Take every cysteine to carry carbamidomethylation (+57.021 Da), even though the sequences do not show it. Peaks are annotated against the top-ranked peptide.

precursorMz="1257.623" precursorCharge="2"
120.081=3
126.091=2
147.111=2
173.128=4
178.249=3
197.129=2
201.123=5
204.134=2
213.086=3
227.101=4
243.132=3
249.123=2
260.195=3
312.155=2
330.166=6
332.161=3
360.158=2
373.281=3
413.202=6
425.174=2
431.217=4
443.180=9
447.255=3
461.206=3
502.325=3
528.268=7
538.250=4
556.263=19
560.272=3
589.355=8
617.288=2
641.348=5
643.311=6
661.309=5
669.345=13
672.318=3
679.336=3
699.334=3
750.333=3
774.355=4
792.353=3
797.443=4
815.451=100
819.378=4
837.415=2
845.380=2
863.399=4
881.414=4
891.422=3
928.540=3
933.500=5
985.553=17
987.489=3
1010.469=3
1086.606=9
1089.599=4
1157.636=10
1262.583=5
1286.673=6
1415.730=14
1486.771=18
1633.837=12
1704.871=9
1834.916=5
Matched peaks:
y1+	147.111
y2+	260.195
y3+	373.281
y4+	502.325
y5+	589.355
y7+	815.451
y8+	928.540
y9+	985.553
y10+	1086.606
y11+	1157.636
y12+	1286.673
y13+	1415.730
y14+	1486.771
y15+	1633.837
y16+	1704.871
b2+	201.123
b3+	330.166
b4+	431.217
b6+	679.336
b8+	881.414
y7-H2O+	797.443
b3-H2O+	312.155
b4-H2O+	413.202
b5-H2O+	560.272
b6-H2O+	661.309
b7-H2O+	792.353
b8-H2O+	863.399
b9-H2O+	1010.469
a2+	173.128
PE internal	227.101
LE internal	243.132
TF internal	249.123
PESE internal	443.180
PESEL internal	556.263
PESELI internal	669.345
immonium F	120.081
Match: SLETFTMAFAEEATGIPESELIK
Certainty: 0.99
PTMs: none | Bond coverage: 19 of 22 | Source protein: Putative formate dehydrogenase SAV2309 (SAV2309, Q931G2) | Species: Staphylococcus aureus | Measured neutral mass: 2513.231 Da

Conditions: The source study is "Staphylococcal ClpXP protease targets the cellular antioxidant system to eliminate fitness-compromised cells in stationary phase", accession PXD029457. In terms of species, the sample is from Staphylococcus aureus. The peptides result from digestion with trypsin. Instrument | Orbitrap Fusion Lumos.